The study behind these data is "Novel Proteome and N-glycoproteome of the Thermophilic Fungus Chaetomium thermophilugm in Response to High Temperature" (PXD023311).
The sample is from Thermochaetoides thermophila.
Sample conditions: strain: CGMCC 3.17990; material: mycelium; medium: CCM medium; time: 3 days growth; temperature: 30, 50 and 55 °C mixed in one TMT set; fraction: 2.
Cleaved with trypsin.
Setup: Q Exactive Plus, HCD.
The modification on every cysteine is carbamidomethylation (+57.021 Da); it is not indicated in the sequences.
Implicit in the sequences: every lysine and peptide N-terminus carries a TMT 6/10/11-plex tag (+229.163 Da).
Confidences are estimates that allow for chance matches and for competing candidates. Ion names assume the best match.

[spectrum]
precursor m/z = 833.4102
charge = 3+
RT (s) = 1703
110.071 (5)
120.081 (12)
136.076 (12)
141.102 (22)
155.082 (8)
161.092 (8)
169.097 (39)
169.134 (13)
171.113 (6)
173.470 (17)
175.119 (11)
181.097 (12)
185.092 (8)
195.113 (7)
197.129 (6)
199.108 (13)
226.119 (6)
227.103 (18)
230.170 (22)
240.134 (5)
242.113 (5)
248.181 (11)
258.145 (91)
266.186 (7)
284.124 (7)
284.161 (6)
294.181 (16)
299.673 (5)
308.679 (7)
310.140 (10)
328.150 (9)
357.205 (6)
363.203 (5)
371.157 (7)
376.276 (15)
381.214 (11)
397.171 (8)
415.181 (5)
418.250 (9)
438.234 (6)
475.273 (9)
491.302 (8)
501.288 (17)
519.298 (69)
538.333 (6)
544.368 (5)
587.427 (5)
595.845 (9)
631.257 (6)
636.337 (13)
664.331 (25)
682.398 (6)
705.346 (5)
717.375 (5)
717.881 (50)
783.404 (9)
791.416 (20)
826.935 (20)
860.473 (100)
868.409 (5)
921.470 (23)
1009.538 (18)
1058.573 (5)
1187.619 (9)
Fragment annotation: {"y2 +AA": 161.092, "y3 +P": 258.145, "y10": 921.470, "b2 +ST": 418.250, "b3 +T": 519.298, "b6 +PPF": 860.473, "b8 +PT": 1058.573, "b9 +E": 1187.619, "y3-H2O": 240.134, "b3-H2O": 501.288, "a3": 491.302, "int(SGP)": 242.113, "int(GPE)": 284.124, "int(PVS)": 284.161, "int(PPV)": 294.181, "int(PTE-H2O)": 310.140, "int(PTE)": 328.150, "int(SGPE)": 371.157, "int(SPPV)": 381.214, "int(DSPP)": 397.171, "int(PTES)": 415.181, "int(PPVSG)": 438.234, "int(PTESTD)": 631.257, "immonium F": 120.081, "cleaved tag": 230.170}
Call: STTPPFPTESTDSPPVSGPEPAA
Conf.: high
Modified residues: only the fixed ones
Elemental formula: C107[13C]4H169N24[15N]O40
Monoisotopic mass: 2497.2063 Da
Protein: Mitochondrial respiratory chain complexes assembly protein rca1-like protein (CTHT_0029080, G0S820)
Species: Chaetomium thermophilum
Measured neutral mass: 2497.209 Da
Order not fixed by the main ion series: S1-T2, P4-F6, P7-T8, S10-S13, P14-E20